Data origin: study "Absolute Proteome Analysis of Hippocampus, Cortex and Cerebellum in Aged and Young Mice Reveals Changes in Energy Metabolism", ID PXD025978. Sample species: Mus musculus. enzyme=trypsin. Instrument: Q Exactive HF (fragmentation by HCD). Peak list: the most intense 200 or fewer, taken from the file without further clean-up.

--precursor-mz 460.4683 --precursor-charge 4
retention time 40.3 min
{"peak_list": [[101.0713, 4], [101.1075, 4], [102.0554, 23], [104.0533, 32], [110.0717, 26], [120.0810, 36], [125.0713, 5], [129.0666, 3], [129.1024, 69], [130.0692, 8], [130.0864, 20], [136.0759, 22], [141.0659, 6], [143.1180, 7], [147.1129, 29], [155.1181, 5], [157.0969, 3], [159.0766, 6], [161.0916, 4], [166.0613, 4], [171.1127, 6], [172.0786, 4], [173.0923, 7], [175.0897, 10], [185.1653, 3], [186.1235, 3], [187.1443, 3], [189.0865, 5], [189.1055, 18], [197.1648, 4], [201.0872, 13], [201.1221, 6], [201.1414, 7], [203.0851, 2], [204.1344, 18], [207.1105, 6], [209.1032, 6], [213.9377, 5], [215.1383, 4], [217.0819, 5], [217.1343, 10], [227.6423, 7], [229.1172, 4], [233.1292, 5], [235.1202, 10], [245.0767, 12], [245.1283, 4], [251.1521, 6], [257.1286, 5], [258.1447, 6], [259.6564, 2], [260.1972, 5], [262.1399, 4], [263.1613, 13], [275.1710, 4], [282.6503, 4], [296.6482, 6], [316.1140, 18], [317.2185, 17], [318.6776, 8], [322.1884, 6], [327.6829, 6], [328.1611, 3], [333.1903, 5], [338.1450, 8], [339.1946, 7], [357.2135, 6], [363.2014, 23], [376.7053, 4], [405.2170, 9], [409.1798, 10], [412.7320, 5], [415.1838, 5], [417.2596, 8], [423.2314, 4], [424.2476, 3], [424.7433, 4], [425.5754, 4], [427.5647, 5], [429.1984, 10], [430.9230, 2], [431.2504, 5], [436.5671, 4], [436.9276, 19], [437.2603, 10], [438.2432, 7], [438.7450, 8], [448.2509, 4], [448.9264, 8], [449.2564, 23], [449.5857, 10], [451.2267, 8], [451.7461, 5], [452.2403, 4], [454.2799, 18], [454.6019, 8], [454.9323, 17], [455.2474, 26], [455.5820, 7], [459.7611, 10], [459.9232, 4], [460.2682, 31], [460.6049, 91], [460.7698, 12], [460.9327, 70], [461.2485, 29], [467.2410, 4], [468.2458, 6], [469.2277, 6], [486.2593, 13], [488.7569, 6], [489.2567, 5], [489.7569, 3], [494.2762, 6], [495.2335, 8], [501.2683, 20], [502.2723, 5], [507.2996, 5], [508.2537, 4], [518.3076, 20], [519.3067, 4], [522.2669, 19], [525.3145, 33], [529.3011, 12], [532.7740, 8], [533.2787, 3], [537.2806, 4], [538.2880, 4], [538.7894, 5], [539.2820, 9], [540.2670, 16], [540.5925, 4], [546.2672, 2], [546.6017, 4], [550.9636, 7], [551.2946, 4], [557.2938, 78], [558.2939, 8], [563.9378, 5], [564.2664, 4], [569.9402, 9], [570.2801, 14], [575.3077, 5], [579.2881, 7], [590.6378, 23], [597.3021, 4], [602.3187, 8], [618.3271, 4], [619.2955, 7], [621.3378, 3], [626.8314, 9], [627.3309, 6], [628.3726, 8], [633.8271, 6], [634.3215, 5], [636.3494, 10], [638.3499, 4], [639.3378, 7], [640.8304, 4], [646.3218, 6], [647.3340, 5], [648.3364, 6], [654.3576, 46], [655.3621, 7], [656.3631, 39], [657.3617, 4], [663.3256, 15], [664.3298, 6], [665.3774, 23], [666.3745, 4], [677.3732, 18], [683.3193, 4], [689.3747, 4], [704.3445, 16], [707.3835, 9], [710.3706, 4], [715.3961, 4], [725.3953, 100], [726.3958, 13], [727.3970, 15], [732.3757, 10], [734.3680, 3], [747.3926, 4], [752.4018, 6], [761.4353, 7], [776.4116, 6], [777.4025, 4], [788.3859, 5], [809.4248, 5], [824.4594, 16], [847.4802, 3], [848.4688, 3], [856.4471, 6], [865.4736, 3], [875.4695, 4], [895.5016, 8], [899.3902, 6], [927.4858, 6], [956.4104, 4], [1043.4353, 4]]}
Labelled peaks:
y_1 +K 147.1129
y_3 +NR 417.2596
y_4 +T 518.3076
y_4++ 259.6564
y_5 +F 665.3774
y_5++ 333.1903
y_6 +S 752.4018
y_6++ 376.7053
y_7 +G 809.4248
y_7++ 405.2170
y_13+++ 546.2672
y_14+++ +A 569.9402
b_2 +MA 203.0851
y_1-H2O 129.1024
y_1-NH3 130.0864
y_4-NH3 501.2683
y_5-NH3 648.3364
a_2 175.0897
imm. K 101.1075
imm. E 102.0554
imm. M 104.0533
imm. F 120.0810
imm. Y 136.0759
y_4-NH3 isotope 502.2723
y_4 isotope 519.3067
y_13+++ isotope 546.6017
y_14+++ isotope 570.2801
Rank 1: MAYREYTDGSFTNRK
How sure: very strong, 99%
Modified residues: none; Molecular formula: C79H119N23O26S; Precursor error: +1.3 ppm; Share of listed intensity explained: 18%; Bonds covered: 8 of 14; Protein: Ceruloplasmin (Cp, Q61147); Species: Mus musculus; Order taken from the database: Y3-D8, N13-R14
Looks chimeric with: KLDEAVAEAHLGK [z=3] - y_2 204.1344, y_3 317.2185, b_3 357.2135, y_4 454.2799, b_4 486.2593, y_5 525.3145, b_5 557.2938, y_6 654.3576, b_6 656.3631, y_7 725.3953, b_7 727.3970, y_8 824.4594, b_8 856.4471, y_9 895.5016